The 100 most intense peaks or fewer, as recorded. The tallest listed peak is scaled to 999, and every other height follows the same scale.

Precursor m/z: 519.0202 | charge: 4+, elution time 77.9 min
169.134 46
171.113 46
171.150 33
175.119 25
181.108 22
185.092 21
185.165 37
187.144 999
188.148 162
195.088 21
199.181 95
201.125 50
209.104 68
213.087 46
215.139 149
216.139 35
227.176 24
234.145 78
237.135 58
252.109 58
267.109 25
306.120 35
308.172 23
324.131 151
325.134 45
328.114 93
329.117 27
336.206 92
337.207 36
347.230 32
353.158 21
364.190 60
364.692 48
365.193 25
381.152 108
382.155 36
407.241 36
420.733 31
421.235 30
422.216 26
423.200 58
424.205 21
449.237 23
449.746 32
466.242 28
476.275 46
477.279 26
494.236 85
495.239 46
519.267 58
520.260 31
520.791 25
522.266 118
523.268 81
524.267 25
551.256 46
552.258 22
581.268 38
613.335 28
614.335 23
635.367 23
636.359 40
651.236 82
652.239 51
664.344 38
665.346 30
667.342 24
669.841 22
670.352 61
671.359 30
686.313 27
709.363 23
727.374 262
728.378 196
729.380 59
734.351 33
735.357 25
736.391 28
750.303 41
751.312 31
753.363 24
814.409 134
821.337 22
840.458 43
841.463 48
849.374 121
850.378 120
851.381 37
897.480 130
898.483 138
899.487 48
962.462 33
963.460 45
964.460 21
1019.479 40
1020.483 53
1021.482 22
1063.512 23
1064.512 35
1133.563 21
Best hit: TLVVHADPDDLGLGGHELSK
Confidence: 99%
Modifications: none
Chemical formula: C90H145N25O31
Mass error: -1.0 ppm
Share of listed intensity explained: 63%
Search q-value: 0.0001
Fragment annotation: 187.144 -> a2 | 727.374 -> y7 | 728.378 -> y7 isotope | 188.148 -> a2 isotope | 324.131 -> internal HAD | 215.139 -> b2 | 898.483 -> y9 isotope | 897.480 -> y9 | 381.152 -> internal GGHE | 328.114 -> internal DPD | 336.206 -> internal VVH | 234.145 -> y2 | 209.104 -> internal HA | 670.352 -> y6 | 364.190 -> y7++ | 729.380 -> y7 2nd isotope | 237.135 -> internal VH | 252.109 -> internal GGH | 423.200 -> internal VHAD | 201.125 -> internal LS | 899.487 -> y9 2nd isotope | 364.692 -> y7++ isotope | 213.087 -> internal DP | 476.275 -> y4 | 171.113 -> internal LG | 325.134 -> internal HAD isotope | 840.458 -> y8 | 407.241 -> internal VVHA | 382.155 -> internal GGHE isotope | 337.207 -> internal VVH isotope | 347.230 -> y3 | 420.733 -> y8++ | 671.359 -> y6 isotope | 421.235 -> y8++ isotope | 613.335 -> y5 | 329.117 -> internal DPD isotope | 477.279 -> y4 isotope | 365.193 -> internal LGGH | 267.109 -> internal HE | 753.363 -> y15-H2O++ | 308.172 -> internal VHA | 1063.512 -> b10 | 614.335 -> y5 isotope | 709.363 -> y7-H2O | 181.108 -> internal HA-CO | 195.088 -> internal GH | 185.092 -> internal DP-CO | 424.205 -> internal VHAD isotope

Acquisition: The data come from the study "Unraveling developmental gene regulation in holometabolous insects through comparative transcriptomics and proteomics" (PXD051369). The sample was taken from Bombyx mori. Conditions of this sample: material: whole animal; time: egg, freshly laid (white); stage: egg. Proteolytic enzyme: trypsin. Run on Orbitrap Exploris 480, fragmented with HCD.